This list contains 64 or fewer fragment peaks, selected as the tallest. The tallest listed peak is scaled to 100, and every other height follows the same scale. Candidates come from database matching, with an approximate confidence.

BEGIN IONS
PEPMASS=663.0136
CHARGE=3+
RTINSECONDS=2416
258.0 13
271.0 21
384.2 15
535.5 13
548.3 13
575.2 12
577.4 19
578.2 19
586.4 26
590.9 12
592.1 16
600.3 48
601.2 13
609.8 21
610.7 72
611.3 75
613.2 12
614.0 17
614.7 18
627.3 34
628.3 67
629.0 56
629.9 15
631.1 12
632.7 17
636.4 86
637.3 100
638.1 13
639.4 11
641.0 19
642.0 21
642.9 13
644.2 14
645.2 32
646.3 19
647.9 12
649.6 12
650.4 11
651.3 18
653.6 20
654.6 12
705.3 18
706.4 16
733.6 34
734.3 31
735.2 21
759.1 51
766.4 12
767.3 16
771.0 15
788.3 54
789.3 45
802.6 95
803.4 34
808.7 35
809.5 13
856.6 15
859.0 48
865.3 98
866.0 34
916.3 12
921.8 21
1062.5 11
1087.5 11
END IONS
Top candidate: (+57.02)-VNIHGGAVSLGHPIGMSGAR (confidence 0.80)
Peak identities: y17²⁺ = 802.6, y19³⁺ = 611.3, y8 = 788.3, y18²⁺ = 859.0, b12²⁺ = 600.3, y16²⁺ or b15²⁺ = 733.6, b2 = 271.0, y6 or b5 = 578.2, y15²⁺ or b14²⁺ = 705.3, b3 = 384.2, y11²⁺ = 548.3, y17³⁺ = 535.5, y19²⁺ = 916.3, b11 = 1062.5

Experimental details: Sample details: material: liver. Protein cleavage by trypsin. Fragmentation mode: CID. Expect fragment mass errors of up to 0.5 m/z.